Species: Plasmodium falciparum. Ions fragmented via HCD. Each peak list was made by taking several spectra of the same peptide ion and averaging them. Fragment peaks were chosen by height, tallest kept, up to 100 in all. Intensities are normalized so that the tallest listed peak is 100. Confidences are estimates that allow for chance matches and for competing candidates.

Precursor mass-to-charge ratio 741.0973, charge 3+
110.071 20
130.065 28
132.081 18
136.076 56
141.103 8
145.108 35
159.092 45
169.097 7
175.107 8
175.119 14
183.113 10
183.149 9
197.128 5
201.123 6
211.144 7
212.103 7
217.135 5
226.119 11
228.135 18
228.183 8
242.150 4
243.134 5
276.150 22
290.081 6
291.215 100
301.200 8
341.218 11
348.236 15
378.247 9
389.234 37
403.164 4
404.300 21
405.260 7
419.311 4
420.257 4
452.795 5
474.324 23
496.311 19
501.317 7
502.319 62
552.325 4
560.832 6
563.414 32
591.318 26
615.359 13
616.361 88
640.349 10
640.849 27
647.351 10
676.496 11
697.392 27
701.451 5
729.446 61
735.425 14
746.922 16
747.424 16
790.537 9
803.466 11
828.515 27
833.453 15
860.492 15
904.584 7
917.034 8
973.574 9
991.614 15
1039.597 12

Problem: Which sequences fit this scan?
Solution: [iTRAQ4plex]-MLLNLVLC[Carbamidomethyl]ESNNLK[iTRAQ4plex]K[iTRAQ4plex] (99%)

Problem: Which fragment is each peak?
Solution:
145.108 → cleaved tag
228.135 → int(LN)
276.150 → b1
290.081 → int(C[Carbamidomethyl]E)
291.215 → y1
341.218 → int(LLN)
389.234 → b2
403.164 → int(LC[Carbamidomethyl]E)
452.795 → y5(2+)
474.324 → a3
496.311 → y6(2+)
502.319 → b3
552.325 → y7-17(2+)
560.832 → y7(2+)
563.414 → y2
616.361 → b4
640.849 → y8(2+)
676.496 → y3
697.392 → y9(2+)
701.451 → a5
729.446 → b5
735.425 → parent-17(3+)
746.922 → y10(2+)
747.424 → y10(2+) iso1
790.537 → y4
803.466 → y11(2+)
828.515 → b6
860.492 → y12(2+)
904.584 → y5
917.034 → y13(2+)
973.574 → y14(2+)
991.614 → y6

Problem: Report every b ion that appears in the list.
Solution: b1, b2, b3, b4, b5 and b6.